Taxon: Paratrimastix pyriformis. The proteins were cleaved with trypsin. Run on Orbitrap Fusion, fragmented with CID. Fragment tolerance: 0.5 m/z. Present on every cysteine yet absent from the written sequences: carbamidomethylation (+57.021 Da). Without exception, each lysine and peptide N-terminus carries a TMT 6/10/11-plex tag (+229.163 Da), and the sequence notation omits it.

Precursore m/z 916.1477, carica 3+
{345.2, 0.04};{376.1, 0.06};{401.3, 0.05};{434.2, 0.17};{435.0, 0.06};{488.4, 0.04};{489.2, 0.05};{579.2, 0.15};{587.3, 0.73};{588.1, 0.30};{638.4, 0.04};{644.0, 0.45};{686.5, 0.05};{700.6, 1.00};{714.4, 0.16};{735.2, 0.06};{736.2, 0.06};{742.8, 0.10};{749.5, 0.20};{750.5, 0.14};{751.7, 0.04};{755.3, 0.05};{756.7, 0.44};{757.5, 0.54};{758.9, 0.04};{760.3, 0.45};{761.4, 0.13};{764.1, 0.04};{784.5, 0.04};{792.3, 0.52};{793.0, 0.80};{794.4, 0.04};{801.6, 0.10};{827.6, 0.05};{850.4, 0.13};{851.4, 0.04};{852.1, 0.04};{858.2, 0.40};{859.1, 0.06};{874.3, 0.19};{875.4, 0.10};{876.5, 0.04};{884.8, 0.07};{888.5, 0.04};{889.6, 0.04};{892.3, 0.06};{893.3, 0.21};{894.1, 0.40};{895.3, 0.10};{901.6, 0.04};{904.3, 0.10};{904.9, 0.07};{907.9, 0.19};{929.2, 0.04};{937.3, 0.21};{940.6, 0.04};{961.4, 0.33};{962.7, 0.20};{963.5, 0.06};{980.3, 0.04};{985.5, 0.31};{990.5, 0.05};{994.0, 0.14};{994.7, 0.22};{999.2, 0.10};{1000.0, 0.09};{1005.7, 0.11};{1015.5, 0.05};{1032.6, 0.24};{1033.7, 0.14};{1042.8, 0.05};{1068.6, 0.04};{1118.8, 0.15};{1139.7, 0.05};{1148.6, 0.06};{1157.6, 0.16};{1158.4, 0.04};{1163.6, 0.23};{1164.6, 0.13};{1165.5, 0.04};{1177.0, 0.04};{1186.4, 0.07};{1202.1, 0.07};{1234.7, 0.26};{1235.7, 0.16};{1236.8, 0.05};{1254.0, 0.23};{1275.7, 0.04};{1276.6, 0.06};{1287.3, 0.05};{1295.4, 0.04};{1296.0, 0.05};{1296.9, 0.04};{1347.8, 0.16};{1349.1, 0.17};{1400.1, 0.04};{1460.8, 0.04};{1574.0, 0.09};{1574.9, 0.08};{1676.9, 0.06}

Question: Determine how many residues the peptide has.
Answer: 21 amino acid residues.

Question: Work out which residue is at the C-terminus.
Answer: Arginine, written R.

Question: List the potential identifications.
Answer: DVKPCDIIIAMASNPNDGTTR - 0.99

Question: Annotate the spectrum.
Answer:
y4	434.2
y7	760.3
y8	874.3
y9	961.4
y10	1032.6
y11	1163.6
y12	1234.7
y13	1347.8
y14	1460.8
y15	1574.0
b1	345.2
b3	801.6
b3(2+)	401.3
b6(2+)	587.3
b7(2+)	644.0
b8(2+)	700.6
b10(2+)	792.3
b11(2+)	858.2
b13(2+)	937.3
b14(2+)	994.0
b15(2+)	1042.8
b17(2+)	1157.6
b3-NH3	784.5
y4 13C	435.0
y7 13C	761.4
y8 13C	875.4
y10 13C	1033.7
y11 13C	1164.6
y12 13C	1235.7
y15 13C	1574.9